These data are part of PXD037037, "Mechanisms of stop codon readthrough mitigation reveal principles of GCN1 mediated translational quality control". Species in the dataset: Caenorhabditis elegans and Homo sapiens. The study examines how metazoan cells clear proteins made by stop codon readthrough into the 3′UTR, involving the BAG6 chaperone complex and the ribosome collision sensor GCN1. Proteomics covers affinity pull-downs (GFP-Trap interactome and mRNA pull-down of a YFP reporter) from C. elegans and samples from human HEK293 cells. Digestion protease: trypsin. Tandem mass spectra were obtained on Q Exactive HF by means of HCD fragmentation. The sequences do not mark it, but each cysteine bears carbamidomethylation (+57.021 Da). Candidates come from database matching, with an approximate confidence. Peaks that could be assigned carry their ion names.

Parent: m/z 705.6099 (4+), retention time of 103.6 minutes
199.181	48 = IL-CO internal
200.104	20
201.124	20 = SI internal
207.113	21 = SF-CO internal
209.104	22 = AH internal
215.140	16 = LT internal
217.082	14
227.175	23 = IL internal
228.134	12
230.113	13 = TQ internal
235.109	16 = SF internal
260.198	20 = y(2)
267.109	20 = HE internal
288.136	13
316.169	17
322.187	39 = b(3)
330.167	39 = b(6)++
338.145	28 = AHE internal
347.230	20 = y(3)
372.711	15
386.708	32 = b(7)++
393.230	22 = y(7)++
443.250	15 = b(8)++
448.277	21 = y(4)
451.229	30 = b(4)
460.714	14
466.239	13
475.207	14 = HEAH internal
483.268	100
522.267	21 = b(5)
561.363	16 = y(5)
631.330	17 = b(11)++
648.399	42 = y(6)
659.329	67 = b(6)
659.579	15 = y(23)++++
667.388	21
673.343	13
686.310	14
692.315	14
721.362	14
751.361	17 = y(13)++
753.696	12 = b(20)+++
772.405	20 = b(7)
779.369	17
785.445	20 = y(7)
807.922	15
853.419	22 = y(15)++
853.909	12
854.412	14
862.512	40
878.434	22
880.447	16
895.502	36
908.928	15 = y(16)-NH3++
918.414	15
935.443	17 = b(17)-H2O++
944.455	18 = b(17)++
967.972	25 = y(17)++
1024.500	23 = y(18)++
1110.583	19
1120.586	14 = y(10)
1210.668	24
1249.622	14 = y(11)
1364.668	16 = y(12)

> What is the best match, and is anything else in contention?
IAHEAHILTQFGHDETSFHSITSIK
ID confidence: 99%
Could also be: none close